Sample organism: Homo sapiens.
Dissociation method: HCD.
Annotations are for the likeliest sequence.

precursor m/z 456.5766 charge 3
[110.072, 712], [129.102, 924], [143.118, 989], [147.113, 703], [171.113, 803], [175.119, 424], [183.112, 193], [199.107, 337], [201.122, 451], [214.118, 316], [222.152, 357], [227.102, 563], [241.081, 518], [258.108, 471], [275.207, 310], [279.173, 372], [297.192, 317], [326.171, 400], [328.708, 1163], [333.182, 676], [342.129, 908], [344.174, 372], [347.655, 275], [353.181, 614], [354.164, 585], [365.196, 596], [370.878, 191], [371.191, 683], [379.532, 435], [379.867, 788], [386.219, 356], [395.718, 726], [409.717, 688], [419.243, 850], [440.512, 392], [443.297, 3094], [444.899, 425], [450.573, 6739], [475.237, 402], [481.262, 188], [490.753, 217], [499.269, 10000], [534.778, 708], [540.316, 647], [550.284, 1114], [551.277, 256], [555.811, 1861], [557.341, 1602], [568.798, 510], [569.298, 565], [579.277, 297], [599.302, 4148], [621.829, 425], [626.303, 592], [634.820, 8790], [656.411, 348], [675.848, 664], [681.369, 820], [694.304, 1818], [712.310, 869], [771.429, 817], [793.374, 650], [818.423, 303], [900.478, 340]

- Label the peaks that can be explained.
  y1-H2O: 129.102
y1: 147.113
PE-CO internal: 199.107
VN internal: 214.118
y4²⁺: 222.152
PE internal: 227.102
b2-NH3: 241.081
b2: 258.108
y2: 275.207
y5²⁺: 279.173
PAK internal: 297.192
y6²⁺: 328.708
y9³⁺: 333.182
PED internal: 342.129
b3-H2O: 353.181
b3-NH3: 354.164
y10³⁺: 370.878
b3: 371.191
y7²⁺: 386.219
y4: 443.297
parent-H2O³⁺: 450.573
y9-NH3²⁺: 490.753
y9²⁺: 499.269
y5-NH3: 540.316
y10²⁺: 555.811
y5: 557.341
b5-H2O: 579.277
y6: 656.411
b6-H2O: 694.304
b6: 712.310
y7: 771.429
b7-H2O: 793.374
y8: 900.478

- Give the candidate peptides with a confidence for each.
  - QELPEDVNPAKK [almost certain, 99%]